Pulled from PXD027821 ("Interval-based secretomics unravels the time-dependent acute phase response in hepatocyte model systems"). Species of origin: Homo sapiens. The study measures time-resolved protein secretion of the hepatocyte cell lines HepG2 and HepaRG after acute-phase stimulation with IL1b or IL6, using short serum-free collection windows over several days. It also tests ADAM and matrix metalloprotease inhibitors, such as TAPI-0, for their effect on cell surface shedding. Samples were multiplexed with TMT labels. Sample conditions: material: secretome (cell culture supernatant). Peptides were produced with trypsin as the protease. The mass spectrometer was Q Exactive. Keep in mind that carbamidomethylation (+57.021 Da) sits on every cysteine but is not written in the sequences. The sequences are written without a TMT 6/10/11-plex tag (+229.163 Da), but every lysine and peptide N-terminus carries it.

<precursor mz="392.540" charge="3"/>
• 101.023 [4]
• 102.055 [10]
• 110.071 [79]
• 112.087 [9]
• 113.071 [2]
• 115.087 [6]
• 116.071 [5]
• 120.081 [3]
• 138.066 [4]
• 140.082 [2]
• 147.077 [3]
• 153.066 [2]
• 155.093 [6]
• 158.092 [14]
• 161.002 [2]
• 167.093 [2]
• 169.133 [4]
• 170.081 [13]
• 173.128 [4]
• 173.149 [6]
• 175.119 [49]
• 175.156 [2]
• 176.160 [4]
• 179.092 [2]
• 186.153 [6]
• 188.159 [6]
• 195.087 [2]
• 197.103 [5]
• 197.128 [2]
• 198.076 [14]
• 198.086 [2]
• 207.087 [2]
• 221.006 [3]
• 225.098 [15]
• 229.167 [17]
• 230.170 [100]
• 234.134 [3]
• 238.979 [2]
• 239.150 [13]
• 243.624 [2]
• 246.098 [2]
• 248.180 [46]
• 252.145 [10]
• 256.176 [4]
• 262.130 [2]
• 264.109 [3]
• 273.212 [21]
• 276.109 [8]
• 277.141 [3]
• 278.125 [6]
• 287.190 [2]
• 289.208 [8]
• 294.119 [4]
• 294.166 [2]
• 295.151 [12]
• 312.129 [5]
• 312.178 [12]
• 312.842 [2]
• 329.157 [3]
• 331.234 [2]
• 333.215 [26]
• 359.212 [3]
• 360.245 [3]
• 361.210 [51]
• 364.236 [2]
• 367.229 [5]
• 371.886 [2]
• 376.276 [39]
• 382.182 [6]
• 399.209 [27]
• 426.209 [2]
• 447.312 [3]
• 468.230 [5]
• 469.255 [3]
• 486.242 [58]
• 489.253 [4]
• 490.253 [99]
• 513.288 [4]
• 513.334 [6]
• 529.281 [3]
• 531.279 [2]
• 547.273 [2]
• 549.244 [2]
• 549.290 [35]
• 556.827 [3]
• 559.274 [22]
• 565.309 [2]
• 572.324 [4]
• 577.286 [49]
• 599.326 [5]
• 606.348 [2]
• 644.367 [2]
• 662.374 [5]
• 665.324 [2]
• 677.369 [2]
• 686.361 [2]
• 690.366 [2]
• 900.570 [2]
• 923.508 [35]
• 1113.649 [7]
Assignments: 175.119 y1+ +R, 312.178 y2+ +H, 399.209 y3+ +S, 486.242 y4+ +S, 243.624 y4++, 599.326 y5+ +L, 686.361 y6+ +S, 361.210 b1+ +M, 490.253 b2+ +E, 577.286 b3+ +S, 690.366 b4+ +L, 158.092 y1-NH3+, 294.166 y2-H2O+, 295.151 y2-NH3+, 382.182 y3-NH3+, 468.230 y4-H2O+, 559.274 b3-H2O+, 333.215 a1+, 549.290 a3+, 662.374 a4+, 197.103 int. SH-CO, 207.087 int. SH-H2O, 225.098 int. SH, 294.119 int. SSH-H2O, 312.129 int. SSH, 102.055 imm(E), 110.071 imm(H), 112.087 imm(R-NH3), 230.170 tag ion
ID: MESLSSHR
Confidence: 0.99
Chemical formula: C45[13C]4H83N14[15N]O16S
Calculated monoisotopic mass: 1174.5967 Da
Share of listed intensity explained: 63%
Bonds covered: 7 of 7
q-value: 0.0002
Species: Homo sapiens